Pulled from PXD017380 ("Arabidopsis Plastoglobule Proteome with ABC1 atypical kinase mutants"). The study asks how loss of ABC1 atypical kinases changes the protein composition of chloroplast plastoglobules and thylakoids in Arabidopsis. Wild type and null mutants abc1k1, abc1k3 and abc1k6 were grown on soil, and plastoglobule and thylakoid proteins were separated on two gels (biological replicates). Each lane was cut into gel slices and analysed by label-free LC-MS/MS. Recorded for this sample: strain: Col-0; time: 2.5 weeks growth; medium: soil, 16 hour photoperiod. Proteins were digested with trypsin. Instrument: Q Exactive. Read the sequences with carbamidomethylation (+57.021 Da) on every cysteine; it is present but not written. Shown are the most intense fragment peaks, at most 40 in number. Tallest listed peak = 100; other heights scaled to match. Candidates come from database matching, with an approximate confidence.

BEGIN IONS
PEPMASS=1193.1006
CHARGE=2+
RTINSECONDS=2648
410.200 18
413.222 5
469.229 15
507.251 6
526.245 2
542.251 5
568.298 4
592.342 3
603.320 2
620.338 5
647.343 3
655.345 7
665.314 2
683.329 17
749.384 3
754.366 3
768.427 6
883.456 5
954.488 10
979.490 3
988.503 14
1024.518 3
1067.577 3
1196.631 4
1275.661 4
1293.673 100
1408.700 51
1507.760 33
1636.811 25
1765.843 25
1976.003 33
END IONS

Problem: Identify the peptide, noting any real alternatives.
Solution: (-17.03)-QLNAPLEEVDPEIADIIEHEK 0.99

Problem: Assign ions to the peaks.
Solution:
413.222 y3
542.251 y4
655.345 y5
768.427 y6
883.456 y7
954.488 y8
1067.577 y9
1196.631 y10
1293.673 y11
647.343 y11^2
1408.700 y12
1507.760 y13
1636.811 y14
1765.843 y15
1976.003 y17
988.503 y17^2
410.200 b4
507.251 b5
620.338 b6
749.384 b7
1275.661 y11-H2O
979.490 y17-H2O^2
603.320 b6-NH3
469.229 internal PLEE
568.298 internal PLEEV
683.329 internal PLEEVD

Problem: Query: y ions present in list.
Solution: y3, y4, y5, y6, y7, y8, y9, y10, y11, y12, y13, y14, y15 and y17.

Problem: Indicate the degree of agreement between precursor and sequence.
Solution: We calculate m/z 1193.0946, so the error is +5.0 ppm.

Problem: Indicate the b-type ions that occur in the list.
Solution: b4, b5, b6 and b7.

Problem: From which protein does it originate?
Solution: Serine hydroxymethyltransferase 1, mitochondrial (SHM1, Q9SZJ5), residues 50 to 70; the same sequence is also encoded elsewhere (other genes: 2).